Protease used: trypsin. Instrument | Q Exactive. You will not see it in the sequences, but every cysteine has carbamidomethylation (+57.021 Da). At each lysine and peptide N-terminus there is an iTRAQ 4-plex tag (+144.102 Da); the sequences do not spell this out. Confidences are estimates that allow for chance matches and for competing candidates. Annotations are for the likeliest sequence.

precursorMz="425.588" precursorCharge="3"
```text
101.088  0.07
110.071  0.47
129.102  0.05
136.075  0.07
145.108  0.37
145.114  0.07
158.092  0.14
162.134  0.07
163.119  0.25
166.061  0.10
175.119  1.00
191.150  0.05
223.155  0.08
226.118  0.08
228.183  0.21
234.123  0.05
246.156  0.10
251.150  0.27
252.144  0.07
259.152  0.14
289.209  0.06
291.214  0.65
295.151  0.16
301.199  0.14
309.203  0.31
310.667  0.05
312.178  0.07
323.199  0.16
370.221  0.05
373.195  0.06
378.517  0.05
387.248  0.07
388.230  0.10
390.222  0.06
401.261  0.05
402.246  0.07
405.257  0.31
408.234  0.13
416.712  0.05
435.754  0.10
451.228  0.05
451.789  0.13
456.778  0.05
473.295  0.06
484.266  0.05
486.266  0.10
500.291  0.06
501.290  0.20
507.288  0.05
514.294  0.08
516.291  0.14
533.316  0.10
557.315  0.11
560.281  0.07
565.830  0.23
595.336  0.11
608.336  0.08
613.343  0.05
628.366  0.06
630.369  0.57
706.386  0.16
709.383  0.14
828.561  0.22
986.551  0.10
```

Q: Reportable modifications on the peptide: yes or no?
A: No, none to report.

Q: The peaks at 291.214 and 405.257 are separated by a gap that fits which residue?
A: A gap of 114.043 fits asparagine (N), residue mass 114.043.

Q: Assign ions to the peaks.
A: 291.214 = y1, 630.369 = y4, 145.108 = cleaved tag, 405.257 = y2, 323.199 = b3²⁺, 516.291 = y3-NH3, 259.152 = b1, 451.789 = y5²⁺, 533.316 = y3, 388.230 = y2-NH3, 435.754 = b5²⁺, 387.248 = y2-H2O, 500.291 = y6-NH3²⁺, 373.195 = b2, 628.366 = b3-NH3, 613.343 = y4-NH3, 484.266 = b6-NH3²⁺

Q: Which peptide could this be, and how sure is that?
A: NNKPQNK - 99%